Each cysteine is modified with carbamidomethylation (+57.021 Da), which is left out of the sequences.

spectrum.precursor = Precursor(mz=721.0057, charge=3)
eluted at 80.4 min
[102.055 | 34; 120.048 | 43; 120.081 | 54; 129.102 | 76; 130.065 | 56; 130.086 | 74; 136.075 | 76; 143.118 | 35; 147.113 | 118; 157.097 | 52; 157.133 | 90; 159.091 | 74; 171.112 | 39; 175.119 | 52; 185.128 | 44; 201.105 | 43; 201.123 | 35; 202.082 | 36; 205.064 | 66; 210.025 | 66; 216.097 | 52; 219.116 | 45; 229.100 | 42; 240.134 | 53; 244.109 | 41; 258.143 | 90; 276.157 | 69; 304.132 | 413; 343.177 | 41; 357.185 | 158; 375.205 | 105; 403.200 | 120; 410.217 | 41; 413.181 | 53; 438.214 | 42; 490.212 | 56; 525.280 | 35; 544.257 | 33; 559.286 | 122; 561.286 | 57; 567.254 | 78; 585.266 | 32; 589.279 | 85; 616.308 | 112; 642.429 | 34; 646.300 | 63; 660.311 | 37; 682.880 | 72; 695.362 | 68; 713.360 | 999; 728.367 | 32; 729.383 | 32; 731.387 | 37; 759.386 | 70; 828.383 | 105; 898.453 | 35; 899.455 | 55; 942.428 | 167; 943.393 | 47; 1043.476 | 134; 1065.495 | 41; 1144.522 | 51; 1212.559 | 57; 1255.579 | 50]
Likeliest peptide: VGM[+15.9949]VWGLGSNTTNDPGPWEK
Estimated confidence: secure
Modifications: oxidation on M3
Chemical formula: C95H141N25O31S
Monoisotopic mass: 2159.9946 Da
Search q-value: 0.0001
Protein's organism: Marchantia polymorpha
Observed mass: 2159.995 Da
Order not fixed by the main ion series: V1-G2, G8-N10, P17-W18
Peak assignments:
| m/z | ion |
|---|---|
| 102.055 | E immonium |
| 129.102 | a2 |
| 130.086 | y1-NH3 |
| 143.118 | int(GL-CO) |
| 147.113 | y1 |
| 157.097 | b2 |
| 159.091 | W immonium |
| 171.112 | int(GL) |
| 202.082 | int(SN) |
| 205.064 | int(GM[+15.9949]) |
| 216.097 | int(NT) |
| 240.134 | b3-CH4SO |
| 244.109 | int(WG) |
| 258.143 | y2-H2O |
| 276.157 | y2 |
| 304.132 | b3 |
| 343.177 | int(VWG) |
| 357.185 | y6 2+ |
| 375.205 | a4 |
| 403.200 | b4 |
| 413.181 | int(PWE) |
| 438.214 | int(PGPW) |
| 490.212 | int(GM[+15.9949]VW) |
| 525.280 | b5-CH4SO |
| 559.286 | y4 |
| 561.286 | a5 |
| 567.254 | int(PGPWE) |
| 589.279 | b5 |
| 616.308 | y5 |
| 646.300 | b6 |
| 713.360 | y6 |
| 731.387 | a7 |
| 759.386 | b7 |
| 828.383 | y7 |
| 942.428 | y8 |
| 1043.476 | y9 |
| 1144.522 | y10 |

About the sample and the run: The sample is from Marchantia polymorpha. Conditions of this sample: run type: fraction series; material: thallus with rhizoids; pooled conditions: Tak-1, Tak-2, Mpfer-1, Mpmri-1; extract: strong cation exchange fractionation; fraction: SCX fraction 7. Proteins were subjected to digestion with trypsin. Instrument: Q Exactive Plus (fragmentation by HCD).